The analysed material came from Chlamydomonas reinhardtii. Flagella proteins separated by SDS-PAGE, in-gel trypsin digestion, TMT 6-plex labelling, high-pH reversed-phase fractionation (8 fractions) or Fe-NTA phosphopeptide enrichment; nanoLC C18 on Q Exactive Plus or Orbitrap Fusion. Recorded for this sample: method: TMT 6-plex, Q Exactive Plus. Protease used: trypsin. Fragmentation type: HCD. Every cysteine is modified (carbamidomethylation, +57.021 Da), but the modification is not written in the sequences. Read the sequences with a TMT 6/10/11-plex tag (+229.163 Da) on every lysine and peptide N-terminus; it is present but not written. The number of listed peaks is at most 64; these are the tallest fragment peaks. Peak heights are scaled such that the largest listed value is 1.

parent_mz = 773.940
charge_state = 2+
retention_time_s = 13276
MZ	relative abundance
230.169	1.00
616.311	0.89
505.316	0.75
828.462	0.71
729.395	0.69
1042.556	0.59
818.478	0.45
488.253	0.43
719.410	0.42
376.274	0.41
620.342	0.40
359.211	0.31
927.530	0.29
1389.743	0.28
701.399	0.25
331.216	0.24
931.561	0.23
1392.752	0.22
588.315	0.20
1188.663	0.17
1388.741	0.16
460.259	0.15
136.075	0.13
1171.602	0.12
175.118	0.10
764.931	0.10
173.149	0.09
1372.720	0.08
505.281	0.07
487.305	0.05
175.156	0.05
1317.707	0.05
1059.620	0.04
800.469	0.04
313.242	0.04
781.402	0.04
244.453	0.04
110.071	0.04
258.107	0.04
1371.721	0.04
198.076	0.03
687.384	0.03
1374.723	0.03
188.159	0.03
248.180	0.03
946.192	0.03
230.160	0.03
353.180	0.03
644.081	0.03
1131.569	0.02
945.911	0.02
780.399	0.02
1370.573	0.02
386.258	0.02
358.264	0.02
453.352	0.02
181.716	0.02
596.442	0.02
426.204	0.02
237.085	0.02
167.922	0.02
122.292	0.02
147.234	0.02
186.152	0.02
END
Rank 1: EEQIVVDEK
Assignment confidence: confident, 99%
Other candidates: none
Elemental formula: C62[13C]8H117N13[15N]2O23; Share of listed intensity explained: 82%; Observed mass: 1545.865 Da; Residues the ladder does not order: none
Matched peaks: cleaved tag = 230.169, b3 = 616.311, y2 = 505.316, b5 = 828.462, b4 = 729.395, b7 = 1042.556, y5 = 818.478, b2 = 488.253, y4 = 719.410, y1 = 376.274, y3 = 620.342, b1 = 359.211, b6 = 927.530, y4-H2O = 701.399, a1 = 331.216, y6 = 931.561, a3 = 588.315, y8 = 1188.663, a2 = 460.259, b8 = 1171.602, parent-H2O++ = 764.931, y2-H2O = 487.305, y7 = 1059.620, y5-H2O = 800.469, internal-EQ = 258.107, y1-H2O = 358.264